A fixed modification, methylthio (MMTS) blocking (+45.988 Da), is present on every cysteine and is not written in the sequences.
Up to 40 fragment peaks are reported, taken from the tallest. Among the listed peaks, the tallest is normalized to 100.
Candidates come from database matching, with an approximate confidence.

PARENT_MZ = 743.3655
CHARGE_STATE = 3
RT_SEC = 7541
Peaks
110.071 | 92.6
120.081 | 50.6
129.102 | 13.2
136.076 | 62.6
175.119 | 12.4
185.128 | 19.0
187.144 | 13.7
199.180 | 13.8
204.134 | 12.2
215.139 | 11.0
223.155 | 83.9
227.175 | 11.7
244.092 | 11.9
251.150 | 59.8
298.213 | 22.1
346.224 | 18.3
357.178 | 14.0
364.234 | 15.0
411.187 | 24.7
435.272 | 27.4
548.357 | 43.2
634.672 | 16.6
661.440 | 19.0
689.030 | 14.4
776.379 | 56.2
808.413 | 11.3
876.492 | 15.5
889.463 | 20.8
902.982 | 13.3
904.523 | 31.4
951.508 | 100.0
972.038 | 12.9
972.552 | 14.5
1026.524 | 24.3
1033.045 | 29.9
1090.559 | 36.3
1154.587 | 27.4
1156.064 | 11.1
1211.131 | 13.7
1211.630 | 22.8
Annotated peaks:
120.08	immonium F
129.10	y1-H2O
204.13	y2
ID: GSADTTITISDEDFMEVVLGK
How sure: 60%
Neutral mass: 2227.075 Da

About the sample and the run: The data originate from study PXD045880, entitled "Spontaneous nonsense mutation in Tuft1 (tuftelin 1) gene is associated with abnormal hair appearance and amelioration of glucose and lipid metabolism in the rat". The sample was prepared from Rattus norvegicus. Proteins were proteolysed with trypsin. Recorded with HCD fragmentation (instrument: Orbitrap Exploris 480).